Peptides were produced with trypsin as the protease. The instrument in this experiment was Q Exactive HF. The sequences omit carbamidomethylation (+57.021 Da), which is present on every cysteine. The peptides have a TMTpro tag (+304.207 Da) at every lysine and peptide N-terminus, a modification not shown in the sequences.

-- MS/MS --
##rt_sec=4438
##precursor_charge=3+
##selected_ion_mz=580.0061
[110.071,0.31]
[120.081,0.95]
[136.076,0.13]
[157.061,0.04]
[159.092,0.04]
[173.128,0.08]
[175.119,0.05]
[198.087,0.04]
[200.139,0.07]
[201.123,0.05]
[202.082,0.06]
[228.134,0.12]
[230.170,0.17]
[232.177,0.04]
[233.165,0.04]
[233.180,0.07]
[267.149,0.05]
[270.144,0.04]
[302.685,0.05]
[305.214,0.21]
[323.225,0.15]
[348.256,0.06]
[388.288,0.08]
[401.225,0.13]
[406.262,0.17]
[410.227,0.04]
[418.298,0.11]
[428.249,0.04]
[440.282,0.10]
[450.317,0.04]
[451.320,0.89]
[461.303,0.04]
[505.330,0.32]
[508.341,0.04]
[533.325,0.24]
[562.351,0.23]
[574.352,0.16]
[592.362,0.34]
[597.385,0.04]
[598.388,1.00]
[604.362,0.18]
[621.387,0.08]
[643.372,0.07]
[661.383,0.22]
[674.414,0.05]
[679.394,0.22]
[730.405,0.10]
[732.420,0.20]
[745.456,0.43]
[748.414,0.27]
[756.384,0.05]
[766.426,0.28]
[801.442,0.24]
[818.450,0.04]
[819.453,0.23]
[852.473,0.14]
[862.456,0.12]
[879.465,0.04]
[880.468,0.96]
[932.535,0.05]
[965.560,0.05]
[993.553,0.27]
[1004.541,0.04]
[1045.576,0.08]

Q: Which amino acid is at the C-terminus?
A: K = lysine.

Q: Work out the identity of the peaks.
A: {"y1": 451.32, "y2": 598.39, "y3": 745.46, "b1": 406.26, "b2": 505.33, "b3": 592.36, "b4": 679.39, "b5": 766.43, "b6": 880.47, "b7": 993.55, "b3-H2O": 574.35, "b4-H2O": 661.38, "b5-H2O": 748.41, "b6-H2O": 862.46, "a6": 852.47, "a7": 965.56, "internal NL-CO": 200.14, "internal SN": 202.08, "internal NL": 228.13, "imm. F": 120.08, "whole tag": 305.21}

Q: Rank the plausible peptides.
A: TVSSSNLFFK
ID confidence: 99%
Runners-up: none found

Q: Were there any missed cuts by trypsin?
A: It has none.

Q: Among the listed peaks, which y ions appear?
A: y1, y2 and y3.

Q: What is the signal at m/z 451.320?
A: The peak at m/z 451.320 is the ion y1, which here means the last residue (K), charge 1+.